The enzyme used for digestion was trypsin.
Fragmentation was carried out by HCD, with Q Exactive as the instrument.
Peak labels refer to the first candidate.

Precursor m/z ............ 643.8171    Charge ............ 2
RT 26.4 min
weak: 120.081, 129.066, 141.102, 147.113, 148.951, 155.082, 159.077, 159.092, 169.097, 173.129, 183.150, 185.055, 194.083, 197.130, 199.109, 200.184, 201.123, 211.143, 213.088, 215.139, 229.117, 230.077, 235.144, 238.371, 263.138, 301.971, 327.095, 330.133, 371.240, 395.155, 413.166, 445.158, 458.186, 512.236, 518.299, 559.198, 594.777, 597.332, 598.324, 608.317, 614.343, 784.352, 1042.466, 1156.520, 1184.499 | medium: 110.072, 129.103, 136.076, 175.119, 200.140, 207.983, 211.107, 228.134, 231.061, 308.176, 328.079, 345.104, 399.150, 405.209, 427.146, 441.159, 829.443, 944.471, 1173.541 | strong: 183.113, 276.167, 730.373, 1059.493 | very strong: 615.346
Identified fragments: y1+ 175.119; y2+ 276.167; y3+ 405.209; y4+ 518.299; y5+ 615.346; y5++ 308.176; y6+ 730.373; y7+ 829.443; y8+ 944.471; y9+ 1059.493; y10+ 1173.541; b2+ 228.134; b4+ 458.186; y5-H2O+ 597.332; y5-NH3+ 598.324; y9-NH3+ 1042.466; y10-NH3+ 1156.520; b2-NH3+ 211.107; b4-NH3+ 441.159; a2+ 200.140; int(PI-CO) 183.150; int(PI) 211.143; int(DP) 213.088; int(NN(deam)) 230.077; int(N(deam)D) 231.061; int(NN(deam)D) 345.104; int(N(deam)DVD) 445.158
Shortlist:
  LNN(deam)DVDPIETR: 0.99
Modified residues: deamidation on N3; Theoretical neutral mass: 1285.6150 Da; Measured neutral mass: 1285.620 Da